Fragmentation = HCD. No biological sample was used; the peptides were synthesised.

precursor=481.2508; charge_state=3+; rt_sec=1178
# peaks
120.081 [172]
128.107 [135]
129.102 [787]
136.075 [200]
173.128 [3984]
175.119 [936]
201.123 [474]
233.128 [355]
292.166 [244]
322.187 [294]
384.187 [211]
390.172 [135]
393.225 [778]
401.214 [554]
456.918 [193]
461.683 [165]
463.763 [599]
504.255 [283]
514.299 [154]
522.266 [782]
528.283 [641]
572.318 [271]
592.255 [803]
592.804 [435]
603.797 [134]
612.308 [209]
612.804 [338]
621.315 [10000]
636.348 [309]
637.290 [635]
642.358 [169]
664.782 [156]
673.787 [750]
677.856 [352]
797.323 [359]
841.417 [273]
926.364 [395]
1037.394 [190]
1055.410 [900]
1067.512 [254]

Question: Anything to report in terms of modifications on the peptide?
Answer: No.

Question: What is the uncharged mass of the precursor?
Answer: Multiplying (m/z − 1.00728) by 3 gives a neutral mass of 1440.731 Da.

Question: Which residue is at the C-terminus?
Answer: Arginine (R)

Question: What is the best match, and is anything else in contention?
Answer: SLGEEQRQLPER [secure]

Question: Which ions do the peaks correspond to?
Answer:
621.315	y10^2
173.128	a2
175.119	y1
528.283	y8^2
463.763	y7^2
401.214	y3
201.123	b2
592.804	y9^2
677.856	y11^2
612.804	y10-NH3^2
384.187	y3-NH3
612.308	y10-H2O^2
642.358	y5
514.299	y4

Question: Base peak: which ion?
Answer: m/z 621.315 is labelled y10^2, which refers to the last 10 residues (GEEQRQLPER), charge 2+.

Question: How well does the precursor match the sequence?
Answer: With a calculated m/z of 481.2513, the error comes to -1.1 ppm.

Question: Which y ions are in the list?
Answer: y1, y3, y4, y5, y7, y8, y9, y10 and y11.